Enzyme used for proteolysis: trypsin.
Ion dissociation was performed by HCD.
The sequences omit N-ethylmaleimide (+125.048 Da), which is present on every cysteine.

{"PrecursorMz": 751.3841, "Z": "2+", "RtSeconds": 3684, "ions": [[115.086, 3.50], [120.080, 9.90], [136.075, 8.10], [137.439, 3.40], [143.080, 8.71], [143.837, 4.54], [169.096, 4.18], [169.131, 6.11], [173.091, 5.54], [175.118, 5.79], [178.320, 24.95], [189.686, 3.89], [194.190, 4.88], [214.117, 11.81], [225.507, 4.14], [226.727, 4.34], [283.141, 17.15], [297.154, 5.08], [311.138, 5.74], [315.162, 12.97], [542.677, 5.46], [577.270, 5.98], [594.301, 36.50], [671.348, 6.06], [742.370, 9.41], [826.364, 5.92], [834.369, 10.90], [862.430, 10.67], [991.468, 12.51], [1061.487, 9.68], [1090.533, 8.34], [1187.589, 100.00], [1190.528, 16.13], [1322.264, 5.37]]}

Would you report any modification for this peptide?
The answer is no.

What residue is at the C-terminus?
Arginine, written R.

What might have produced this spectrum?
AAATPVETALWTDR [0.99]

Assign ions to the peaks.
| m/z | ion |
|---|---|
| 115.086 | a2 |
| 143.080 | b2 |
| 173.091 | internal-AT |
| 175.118 | y1 |
| 214.117 | b3 |
| 297.154 | b4-H2O |
| 315.162 | b4 |
| 577.270 | y4 |
| 594.301 | y10²⁺ |
| 671.348 | y12-H2O²⁺ |
| 742.370 | precursor-H2O²⁺ |
| 862.430 | y7 |
| 991.468 | y8 |
| 1090.533 | y9 |
| 1187.589 | y10 |

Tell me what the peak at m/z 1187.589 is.
The signal at m/z 1187.589 corresponds to y10, namely the last 10 residues (PVETALWTDR), charge 1+.